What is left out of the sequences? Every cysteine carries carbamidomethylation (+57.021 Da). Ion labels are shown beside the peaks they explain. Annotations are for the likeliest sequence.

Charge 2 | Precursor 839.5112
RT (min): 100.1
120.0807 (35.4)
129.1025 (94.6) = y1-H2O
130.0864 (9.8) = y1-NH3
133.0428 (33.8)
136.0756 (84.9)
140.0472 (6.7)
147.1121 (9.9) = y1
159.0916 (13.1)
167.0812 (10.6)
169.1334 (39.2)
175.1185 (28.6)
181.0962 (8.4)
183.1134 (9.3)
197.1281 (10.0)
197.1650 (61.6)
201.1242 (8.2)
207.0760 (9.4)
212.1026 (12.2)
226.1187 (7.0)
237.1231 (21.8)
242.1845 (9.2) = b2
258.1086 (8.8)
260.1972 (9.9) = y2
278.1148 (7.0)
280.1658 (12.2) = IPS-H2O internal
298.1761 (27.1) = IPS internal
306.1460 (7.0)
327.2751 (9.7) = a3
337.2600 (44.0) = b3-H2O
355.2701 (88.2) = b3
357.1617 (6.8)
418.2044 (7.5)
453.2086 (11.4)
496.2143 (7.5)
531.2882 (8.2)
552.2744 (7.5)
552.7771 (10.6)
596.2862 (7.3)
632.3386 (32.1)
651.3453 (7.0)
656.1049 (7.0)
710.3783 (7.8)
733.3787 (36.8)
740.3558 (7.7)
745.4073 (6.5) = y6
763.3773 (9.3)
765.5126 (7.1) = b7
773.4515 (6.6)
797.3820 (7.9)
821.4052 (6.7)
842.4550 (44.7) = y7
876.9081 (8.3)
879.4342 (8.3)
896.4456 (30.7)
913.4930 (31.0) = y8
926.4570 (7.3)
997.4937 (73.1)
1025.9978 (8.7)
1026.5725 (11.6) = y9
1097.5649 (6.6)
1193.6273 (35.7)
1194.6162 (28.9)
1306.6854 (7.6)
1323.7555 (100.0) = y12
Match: KLIPSLLAPENLELK
Match confidence: 99%
Modified residues: none | Monoisotopic mass: 1677.0077 Da | Matched intensity: 38% | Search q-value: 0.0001 | Organism: Nematostella vectensis | Measured neutral mass: 1677.008 Da | Order not fixed by the main ion series: K1-L2, P4-L6, E10-E13

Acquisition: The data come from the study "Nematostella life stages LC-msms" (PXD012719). This sample is of Nematostella vectensis origin. Proteins were subjected to digestion with trypsin. Instrument and fragmentation method: Q Exactive, HCD.